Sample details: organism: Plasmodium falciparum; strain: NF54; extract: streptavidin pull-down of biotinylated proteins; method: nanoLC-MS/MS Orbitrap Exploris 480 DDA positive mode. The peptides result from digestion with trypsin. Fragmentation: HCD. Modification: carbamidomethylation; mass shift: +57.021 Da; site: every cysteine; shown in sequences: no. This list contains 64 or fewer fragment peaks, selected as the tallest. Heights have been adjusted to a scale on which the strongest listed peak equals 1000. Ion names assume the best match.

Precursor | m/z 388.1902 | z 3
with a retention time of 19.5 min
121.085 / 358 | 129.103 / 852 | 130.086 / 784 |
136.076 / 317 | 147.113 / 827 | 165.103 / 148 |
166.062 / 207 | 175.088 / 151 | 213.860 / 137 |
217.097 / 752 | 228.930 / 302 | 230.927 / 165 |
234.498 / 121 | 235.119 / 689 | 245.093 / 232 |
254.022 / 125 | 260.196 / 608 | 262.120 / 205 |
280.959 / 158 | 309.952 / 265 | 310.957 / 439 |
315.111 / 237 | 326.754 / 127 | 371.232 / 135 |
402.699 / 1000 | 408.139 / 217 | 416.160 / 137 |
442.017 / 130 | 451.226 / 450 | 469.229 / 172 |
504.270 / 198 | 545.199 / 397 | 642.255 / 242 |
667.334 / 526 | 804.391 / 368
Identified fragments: 402.699 y6 2+, 129.103 y1-H2O, 147.113 y1, 130.086 y1-NH3, 235.119 int PH, 260.196 y2, 667.334 y5, 451.226 y7 2+, 545.199 int HYDE, 804.391 y6, 136.076 Imm-Y, 642.255 int PHYDE, 245.093 b2-NH3, 408.139 int YDE, 262.120 b2, 504.270 y4, 416.160 int HYD, 371.232 y3-H2O
Peptide: FNPHYDEIK (very strong)
Monoisotopic mass: 1161.5455 Da
Precursor mass error: +2.8 ppm
Intensity explained: 67%
Cleavages seen: 6 of 8
Precursor neutral mass: 1161.549 Da